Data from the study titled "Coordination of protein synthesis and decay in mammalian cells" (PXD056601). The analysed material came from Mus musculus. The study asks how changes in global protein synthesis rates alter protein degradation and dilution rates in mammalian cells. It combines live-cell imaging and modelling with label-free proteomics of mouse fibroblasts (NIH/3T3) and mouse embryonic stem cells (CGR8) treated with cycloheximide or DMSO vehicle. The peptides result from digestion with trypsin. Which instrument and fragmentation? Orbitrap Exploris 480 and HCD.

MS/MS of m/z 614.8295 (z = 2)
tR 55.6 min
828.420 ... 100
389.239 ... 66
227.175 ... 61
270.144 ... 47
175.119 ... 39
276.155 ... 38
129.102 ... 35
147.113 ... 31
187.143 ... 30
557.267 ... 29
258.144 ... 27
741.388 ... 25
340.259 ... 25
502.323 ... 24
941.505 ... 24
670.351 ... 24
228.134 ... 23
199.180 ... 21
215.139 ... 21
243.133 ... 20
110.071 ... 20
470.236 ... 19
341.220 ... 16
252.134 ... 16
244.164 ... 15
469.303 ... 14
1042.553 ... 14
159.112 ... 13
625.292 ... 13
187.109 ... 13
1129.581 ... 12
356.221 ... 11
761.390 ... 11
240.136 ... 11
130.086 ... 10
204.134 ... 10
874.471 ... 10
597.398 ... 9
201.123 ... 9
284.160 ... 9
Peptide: VSTISALSHEGK, probability 0.99
Modifications: none | Error: -1.2 ppm | Explained intensity: 50% | Cleavages seen: 10 of 11 | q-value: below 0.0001 | Source protein: Remodeling and spacing factor 1 (Rsf1, E9PWW9) | Protein positions: 432-443 | Neutral mass: 1227.644 Da | Order taken from the database: H9-E10
Marked peaks:
828.420 y8
270.144 b3-H2O
129.102 y1-H2O
147.113 y1
187.143 int(TI-CO)
557.267 y5
741.388 y7
941.505 y9
670.351 y6
215.139 int(TI)
110.071 immonium H
470.236 y4
1042.553 y10
159.112 a2
187.109 b2
1129.581 y11
130.086 y1-NH3
204.134 y2
201.123 int(IS)